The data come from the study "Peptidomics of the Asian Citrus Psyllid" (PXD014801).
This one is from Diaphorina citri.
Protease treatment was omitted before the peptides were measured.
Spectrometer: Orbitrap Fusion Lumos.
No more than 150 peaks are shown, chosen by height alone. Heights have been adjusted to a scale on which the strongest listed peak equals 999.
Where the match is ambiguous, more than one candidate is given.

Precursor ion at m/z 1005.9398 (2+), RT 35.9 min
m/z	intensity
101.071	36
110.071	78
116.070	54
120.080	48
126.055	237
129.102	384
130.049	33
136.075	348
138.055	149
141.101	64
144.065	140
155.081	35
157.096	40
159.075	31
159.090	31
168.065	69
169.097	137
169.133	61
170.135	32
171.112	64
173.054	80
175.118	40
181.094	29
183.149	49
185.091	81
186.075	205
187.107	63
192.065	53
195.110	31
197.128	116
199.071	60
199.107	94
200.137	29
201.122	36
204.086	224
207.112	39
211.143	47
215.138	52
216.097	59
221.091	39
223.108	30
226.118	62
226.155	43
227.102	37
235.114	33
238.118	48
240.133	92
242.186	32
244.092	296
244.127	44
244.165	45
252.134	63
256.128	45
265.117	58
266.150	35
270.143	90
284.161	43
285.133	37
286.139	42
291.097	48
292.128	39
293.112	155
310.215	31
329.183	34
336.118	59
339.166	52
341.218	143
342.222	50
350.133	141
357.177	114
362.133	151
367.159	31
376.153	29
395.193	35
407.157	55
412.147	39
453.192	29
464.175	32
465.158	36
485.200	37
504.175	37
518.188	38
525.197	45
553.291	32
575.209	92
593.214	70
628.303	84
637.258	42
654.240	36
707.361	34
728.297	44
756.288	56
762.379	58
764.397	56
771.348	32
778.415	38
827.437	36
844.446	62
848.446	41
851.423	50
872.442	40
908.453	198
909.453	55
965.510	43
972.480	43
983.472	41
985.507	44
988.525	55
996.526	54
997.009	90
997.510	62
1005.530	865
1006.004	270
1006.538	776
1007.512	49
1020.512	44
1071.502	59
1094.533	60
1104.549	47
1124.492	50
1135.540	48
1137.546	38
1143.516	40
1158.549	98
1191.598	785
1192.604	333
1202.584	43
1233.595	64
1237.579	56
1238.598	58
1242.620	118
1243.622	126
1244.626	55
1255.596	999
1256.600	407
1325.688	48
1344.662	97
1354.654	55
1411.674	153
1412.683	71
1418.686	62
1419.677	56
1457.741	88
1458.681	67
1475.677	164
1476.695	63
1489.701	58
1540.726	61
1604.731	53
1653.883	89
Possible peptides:
1. DGAYEGYPSYGSSERLM[Oxidation]I [99%]
Precursor error: -1.3 ppm | Share of listed intensity explained: 35% | Bond coverage: 11 of 17 | From protein: Uncharacterized protein LOC103523241 (LOC103523241, A0A1S3DSU7) | Residues the ladder does not order: D1-G2, S13-I18
Peak assignments: 136.075: imm. Y, 173.054: b2, 215.138: y2-CH4SO, 216.097: a3, 244.092: b3, 292.128: int GAY, 350.133: int YEG, 407.157: b4, 518.188: b5-H2O, 575.209: b6-H2O, 593.214: b6, 628.303: y11 2+, 756.288: b7, 764.397: y6, 844.446: y8-CH4SO, 851.423: y7, 908.453: y8, 909.453: y8 13C, 1007.512: y9-CH4SO, 1071.502: y9, 1158.549: y10, 1191.598: y11-CH4SO, 1192.604: y11-CH4SO 13C, 1237.579: y11-H2O, 1255.596: y11, 1256.600: y11 13C, 1418.686: y12, 1419.677: y12 13C, 1458.681: y13-NH3, 1475.677: y13, 1540.726: y14-CH4SO, 1604.731: y14